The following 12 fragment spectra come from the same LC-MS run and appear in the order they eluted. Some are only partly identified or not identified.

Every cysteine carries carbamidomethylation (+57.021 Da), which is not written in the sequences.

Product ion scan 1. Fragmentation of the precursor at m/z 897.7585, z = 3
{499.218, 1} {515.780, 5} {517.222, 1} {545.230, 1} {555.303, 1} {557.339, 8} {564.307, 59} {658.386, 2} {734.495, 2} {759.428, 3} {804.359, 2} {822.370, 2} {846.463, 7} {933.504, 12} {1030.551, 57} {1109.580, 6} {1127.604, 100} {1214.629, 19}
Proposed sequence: YASTASSTASSTSSSTSPPSSTTPAITR
How sure: strong, 90%
Calculated monoisotopic mass: 2690.2519 Da
Cleavages seen: 8 of 27
Protein: anthranilate synthase (PPAR00522_LOCUS17232, A0A7S0YMU6)
Residues: 556-583
Explained peaks: 557.34 y5 | 658.39 y6 | 759.43 y7 | 846.46 y8 | 933.50 y9 | 1030.55 y10 | 515.78 y10^2 | 1127.60 y11 | 564.31 y11^2 | 1214.63 y12 | 1109.58 y11-18 | 555.30 y11-18^2 | 822.37 b9-18

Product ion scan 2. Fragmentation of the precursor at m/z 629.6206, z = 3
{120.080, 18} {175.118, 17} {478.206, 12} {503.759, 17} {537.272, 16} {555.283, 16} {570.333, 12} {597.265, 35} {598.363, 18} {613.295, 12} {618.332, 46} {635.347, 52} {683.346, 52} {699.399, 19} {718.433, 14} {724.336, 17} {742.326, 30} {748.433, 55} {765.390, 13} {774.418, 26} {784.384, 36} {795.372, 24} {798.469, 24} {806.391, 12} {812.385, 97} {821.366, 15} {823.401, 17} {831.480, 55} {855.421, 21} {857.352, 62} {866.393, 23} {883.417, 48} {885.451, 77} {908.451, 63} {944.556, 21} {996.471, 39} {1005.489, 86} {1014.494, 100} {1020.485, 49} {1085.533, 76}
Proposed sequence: RPEATQEAFDEDGFFK
How sure: strong, 90%
Calculated monoisotopic mass: 1885.8483 Da
Cleavages seen: 7 of 15
Protein: AMP-dependent synthetase/ligase domain-containing protein (PPAR00522_LOCUS19134, A0A7S0YMV6)
Residues: 155-170
Explained peaks: 613.30 y5 | 742.33 y6 | 857.35 y7 | 555.28 b5 | 683.35 b6 | 812.39 b7 | 883.42 b8 | 724.34 y6-18 | 537.27 b5-18 | 795.37 b7-17 | 866.39 b8-17 | 784.38 a7 | 855.42 a8 | 120.08 imm F

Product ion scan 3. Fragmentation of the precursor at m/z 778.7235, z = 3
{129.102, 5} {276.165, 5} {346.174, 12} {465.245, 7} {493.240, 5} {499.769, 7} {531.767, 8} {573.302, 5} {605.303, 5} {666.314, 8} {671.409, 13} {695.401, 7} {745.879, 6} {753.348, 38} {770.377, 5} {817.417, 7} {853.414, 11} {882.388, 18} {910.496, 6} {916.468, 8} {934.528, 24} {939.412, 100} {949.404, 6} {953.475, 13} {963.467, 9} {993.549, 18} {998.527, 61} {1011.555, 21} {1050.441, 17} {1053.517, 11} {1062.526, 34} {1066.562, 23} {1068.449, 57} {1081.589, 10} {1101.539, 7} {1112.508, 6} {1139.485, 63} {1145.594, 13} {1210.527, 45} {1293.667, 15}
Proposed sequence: LKPWAVGSATLAAEGESNFETR
How sure: strong, 90%
Calculated monoisotopic mass: 2333.1652 Da
Cleavages seen: 9 of 21
Protein: tRNA synthetases class I catalytic domain-containing protein (PPAR00522_LOCUS7751, A0A7S0UX92)
Residues: 334-355
Explained peaks: 276.17 y2 | 666.31 y5 | 753.35 y6 | 882.39 y7 | 939.41 y8 | 1068.45 y9 | 1139.49 y10 | 1210.53 y11 | 1011.56 b10 | 1050.44 y9-18 | 993.55 b10-18

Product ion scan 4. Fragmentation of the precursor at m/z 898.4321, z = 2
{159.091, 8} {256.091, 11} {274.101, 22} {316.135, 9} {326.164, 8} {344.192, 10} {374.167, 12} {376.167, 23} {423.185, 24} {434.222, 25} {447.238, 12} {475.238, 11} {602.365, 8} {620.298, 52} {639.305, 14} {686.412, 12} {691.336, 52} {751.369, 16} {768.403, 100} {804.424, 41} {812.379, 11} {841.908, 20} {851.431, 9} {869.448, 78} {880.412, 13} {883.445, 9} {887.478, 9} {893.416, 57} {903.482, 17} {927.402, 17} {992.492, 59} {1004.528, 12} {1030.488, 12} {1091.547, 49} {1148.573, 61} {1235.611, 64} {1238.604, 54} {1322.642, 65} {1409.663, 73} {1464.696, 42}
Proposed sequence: ASDLSSSGSTVLAWAESK
How sure: very strong, 99%
Calculated monoisotopic mass: 1794.8636 Da
Cleavages seen: 12 of 17
Protein: Small-subunit processome Utp12 domain-containing protein (PPAR00522_LOCUS497, A0A7S0Y9E1)
Residues: 47-64
Explained peaks: 434.22 y4 | 620.30 y5 | 691.34 y6 | 804.42 y7 | 903.48 y8 | 1004.53 y9 | 1091.55 y10 | 1148.57 y11 | 1235.61 y12 | 1322.64 y13 | 1409.66 y14 | 274.10 b3 | 256.09 b3-18 | 159.09 imm W

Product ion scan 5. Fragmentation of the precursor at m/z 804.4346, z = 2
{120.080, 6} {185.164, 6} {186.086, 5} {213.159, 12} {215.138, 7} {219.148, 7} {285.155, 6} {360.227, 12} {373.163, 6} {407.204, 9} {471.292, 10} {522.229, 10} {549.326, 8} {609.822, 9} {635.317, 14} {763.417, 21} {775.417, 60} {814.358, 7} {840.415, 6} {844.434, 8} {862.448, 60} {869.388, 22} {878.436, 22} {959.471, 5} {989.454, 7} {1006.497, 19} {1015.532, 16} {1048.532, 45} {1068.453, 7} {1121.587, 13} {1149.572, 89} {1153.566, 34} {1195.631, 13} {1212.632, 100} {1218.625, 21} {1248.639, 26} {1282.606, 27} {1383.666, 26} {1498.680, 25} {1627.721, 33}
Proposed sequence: LYLPPAIISYDAGSK
How sure: weak, 60%
Explained peaks: 840.42 y8 | 1121.59 y11 | 1218.63 y12 | 609.82 y12^2

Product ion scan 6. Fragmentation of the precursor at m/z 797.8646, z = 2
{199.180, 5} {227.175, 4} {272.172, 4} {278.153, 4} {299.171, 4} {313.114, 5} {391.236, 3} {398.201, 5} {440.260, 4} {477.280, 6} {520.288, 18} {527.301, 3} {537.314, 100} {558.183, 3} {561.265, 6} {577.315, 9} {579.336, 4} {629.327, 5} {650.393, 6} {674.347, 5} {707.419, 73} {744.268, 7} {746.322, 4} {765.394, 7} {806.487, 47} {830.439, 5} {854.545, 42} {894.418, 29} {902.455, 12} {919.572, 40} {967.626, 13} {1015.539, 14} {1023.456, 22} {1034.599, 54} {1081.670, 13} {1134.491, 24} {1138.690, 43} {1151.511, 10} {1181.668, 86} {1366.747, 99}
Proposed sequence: EGSGLQEGMEWLMK
How sure: strong, 90%
Calculated monoisotopic mass: 1593.7167 Da
Cleavages seen: 6 of 13
Protein: ADP-ribosylation factor-like protein 3 (PPAR00522_LOCUS6771, A0A7S0YB38)
Residues: 161-174
Explained peaks: 278.15 y2 | 391.24 y3 | 577.32 y4 | 894.42 y7 | 1023.46 y8 | 1151.51 y9 | 1134.49 y9-17 | 313.11 b4-18

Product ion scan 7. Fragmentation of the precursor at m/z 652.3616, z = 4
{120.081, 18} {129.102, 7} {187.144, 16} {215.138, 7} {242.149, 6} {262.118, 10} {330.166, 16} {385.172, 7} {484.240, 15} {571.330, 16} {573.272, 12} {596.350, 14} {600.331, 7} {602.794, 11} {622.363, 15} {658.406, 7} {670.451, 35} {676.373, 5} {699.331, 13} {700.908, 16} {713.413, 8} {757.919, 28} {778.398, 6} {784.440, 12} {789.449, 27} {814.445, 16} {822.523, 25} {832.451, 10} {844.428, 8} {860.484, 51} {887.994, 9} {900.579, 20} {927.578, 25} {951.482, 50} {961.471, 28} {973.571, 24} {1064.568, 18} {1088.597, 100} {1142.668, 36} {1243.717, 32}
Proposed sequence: FNFPKPTFLDGVTSQEKPLLSLK
How sure: strong, 90%
Calculated monoisotopic mass: 2605.4156 Da
Cleavages seen: 7 of 22
Explained peaks: 670.45 y6 | 927.58 y8 | 1142.67 y10 | 1243.72 y11 | 622.36 y11^2 | 757.92 y14^2 | 887.99 y16^2 | 262.12 b2 | 129.10 y1-18 | 120.08 imm F

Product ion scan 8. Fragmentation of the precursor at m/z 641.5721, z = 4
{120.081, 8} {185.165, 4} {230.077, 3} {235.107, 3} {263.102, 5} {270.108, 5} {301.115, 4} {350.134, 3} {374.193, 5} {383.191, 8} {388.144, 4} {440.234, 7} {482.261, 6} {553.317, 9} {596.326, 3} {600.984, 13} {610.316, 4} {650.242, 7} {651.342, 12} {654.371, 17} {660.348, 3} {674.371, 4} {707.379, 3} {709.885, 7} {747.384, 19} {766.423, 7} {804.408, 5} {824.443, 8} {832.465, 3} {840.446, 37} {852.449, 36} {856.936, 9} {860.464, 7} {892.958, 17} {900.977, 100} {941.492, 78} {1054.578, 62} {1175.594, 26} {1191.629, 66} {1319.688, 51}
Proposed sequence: FDSANDLPGDLVQHLTWTLHQR
How sure: very strong, 99%
Calculated monoisotopic mass: 2562.2615 Da
Cleavages seen: 15 of 21
Protein: Glycosyl hydrolase family 13 catalytic domain-containing protein (PPAR00522_LOCUS14248, A0A7S0YJE6)
Residues: 464-485
Explained peaks: 440.23 y3 | 553.32 y4 | 654.37 y5 | 840.45 y6 | 941.49 y7 | 1054.58 y8 | 1191.63 y9 | 596.33 y9^2 | 1319.69 y10 | 660.35 y10^2 | 709.89 y11^2 | 766.42 y12^2 | 852.45 y14^2 | 900.98 y15^2 | 600.98 y15^3 | 263.10 b2 | 350.13 b3 | 650.24 b6 | 651.34 y10-18^2 | 235.11 a2 | 230.08 int. ND | 270.11 int. PGD | 301.12 int. AND | 383.19 int. DLPG | 388.14 int. DSAN | 482.26 int. PGDLV | 610.32 int. PGDLVQ | 120.08 imm F

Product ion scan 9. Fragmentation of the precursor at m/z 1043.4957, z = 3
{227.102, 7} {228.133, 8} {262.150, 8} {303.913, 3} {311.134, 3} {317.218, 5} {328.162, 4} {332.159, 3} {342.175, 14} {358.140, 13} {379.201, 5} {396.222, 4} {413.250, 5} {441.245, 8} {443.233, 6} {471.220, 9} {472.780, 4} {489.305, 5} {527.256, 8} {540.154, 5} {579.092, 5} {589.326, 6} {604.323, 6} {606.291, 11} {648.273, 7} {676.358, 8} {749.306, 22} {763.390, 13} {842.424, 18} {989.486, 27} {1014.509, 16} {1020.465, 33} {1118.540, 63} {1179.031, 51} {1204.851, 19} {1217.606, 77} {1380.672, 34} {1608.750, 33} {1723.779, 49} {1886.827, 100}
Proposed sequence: LNNVMTVPEMLYDNNYVEFTHDATGIK
How sure: very strong, 99%
Calculated monoisotopic mass: 3127.4631 Da
Cleavages seen: 15 of 26
Protein: TIP41-like protein (PPAR00522_LOCUS7230, A0A6U0V0Z3)
Residues: 44-70
Explained peaks: 317.22 y3 | 489.31 y5 | 604.32 y6 | 842.42 y8 | 989.49 y9 | 1118.54 y10 | 1217.61 y11 | 1380.67 y12 | 1608.75 y14 | 1723.78 y15 | 1886.83 y16 | 1179.03 y20^2 | 228.13 b2 | 342.18 b3 | 441.25 b4 | 413.25 a4 | 227.10 int. PE | 332.16 int. VMT | 358.14 int. PEM | 471.22 int. PEML

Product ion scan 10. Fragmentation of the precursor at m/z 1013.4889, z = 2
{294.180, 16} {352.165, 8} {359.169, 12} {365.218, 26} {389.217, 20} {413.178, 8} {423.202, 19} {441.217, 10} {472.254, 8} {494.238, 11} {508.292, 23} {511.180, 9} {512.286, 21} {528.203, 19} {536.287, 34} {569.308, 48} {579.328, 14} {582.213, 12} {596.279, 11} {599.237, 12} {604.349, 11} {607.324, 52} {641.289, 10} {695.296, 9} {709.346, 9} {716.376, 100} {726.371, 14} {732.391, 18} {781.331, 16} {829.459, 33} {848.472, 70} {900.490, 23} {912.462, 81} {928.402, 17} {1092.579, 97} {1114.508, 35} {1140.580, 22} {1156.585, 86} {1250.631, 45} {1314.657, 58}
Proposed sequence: APGSGNDISAPFPFNLM[+15.9949]FK
How sure: strong, 90%
Calculated monoisotopic mass: 2024.9666 Da
Cleavages seen: 6 of 18
Protein: glycine--tRNA ligase (PPAR00522_LOCUS5943, A0A7S0YAM2)
Residues: 223-241
Explained peaks: 294.18 y2 | 441.22 y3 | 912.46 y7 | 1156.59 y9 | 1314.66 y11 | 599.24 b7 | 1114.51 b12 | 423.20 y3-18 | 536.29 y4-18 | 1092.58 y9-64 | 352.17 b5-18 | 582.21 b7-17 | 695.30 b8-17 | 359.17 int. PFN | 413.18 int. PGSGN | 472.25 int. PFNL | 528.20 int. PGSGND | 716.38 int. PFPFNL

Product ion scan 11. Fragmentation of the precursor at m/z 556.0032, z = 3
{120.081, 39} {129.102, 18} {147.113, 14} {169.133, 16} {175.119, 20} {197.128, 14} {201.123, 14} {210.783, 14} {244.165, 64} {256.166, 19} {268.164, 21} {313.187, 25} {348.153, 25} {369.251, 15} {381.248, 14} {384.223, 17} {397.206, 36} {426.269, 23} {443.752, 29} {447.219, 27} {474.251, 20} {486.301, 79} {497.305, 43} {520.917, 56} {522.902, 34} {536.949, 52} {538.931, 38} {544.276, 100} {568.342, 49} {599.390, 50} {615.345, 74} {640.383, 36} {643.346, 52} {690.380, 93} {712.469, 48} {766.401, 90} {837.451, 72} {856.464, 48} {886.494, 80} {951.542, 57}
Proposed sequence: IAQLALAVPVAEFVPK
How sure: strong, 90%
Calculated monoisotopic mass: 1664.9865 Da
Cleavages seen: 7 of 15
Protein: Ubiquitin-activating enzyme E1 C-terminal domain-containing protein (PPAR00522_LOCUS579, A0A7S0Y9F7)
Residues: 294-309
Explained peaks: 147.11 y1 | 244.17 y2 | 690.38 y6 | 886.49 y8 | 443.75 y8^2 | 313.19 b3 | 426.27 b4 | 497.31 b5 | 129.10 y1-18 | 256.17 int. ALA | 268.16 int. AVP | 348.15 int. AEF | 369.25 int. LALA | 381.25 int. LAVP | 384.22 int. AQLA | 397.21 int. PVAE | 447.22 int. VAEF | 544.28 int. PVAEF | 643.35 int. PVAEFV | 120.08 imm F

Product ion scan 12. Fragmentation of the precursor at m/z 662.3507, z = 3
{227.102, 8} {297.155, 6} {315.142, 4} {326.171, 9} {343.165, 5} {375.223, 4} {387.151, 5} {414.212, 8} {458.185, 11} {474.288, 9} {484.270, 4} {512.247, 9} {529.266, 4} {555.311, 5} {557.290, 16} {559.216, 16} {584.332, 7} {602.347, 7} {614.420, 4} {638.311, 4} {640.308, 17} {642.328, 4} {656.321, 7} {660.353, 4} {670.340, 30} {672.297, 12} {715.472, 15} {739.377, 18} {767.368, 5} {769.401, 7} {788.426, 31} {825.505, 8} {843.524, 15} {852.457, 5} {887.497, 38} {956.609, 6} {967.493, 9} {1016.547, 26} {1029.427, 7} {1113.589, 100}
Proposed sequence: M[+15.9949]DPAQIQNDIQTAVALLK
How sure: strong, 90%
Calculated monoisotopic mass: 1984.0299 Da
Cleavages seen: 6 of 17
Protein: Dienelactone hydrolase domain-containing protein (PPAR00522_LOCUS7713, A0A7S0UT84)
Residues: 105-122
Explained peaks: 614.42 y6 | 715.47 y7 | 843.52 y8 | 956.61 y9 | 559.22 b5 | 672.30 b6 | 1029.43 b9 | 584.33 y11-18^2

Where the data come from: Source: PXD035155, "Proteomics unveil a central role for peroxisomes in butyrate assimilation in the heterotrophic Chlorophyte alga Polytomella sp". This sample is of Polytomella sp. SAG 198.80 origin. Recorded for this sample: strain: SAG 198.80; material: cells; medium: HAP medium with acetate (1 gC/L); time: exponential growth phase. Protein digestion was performed with trypsin. These spectra were measured on Q Exactive HF.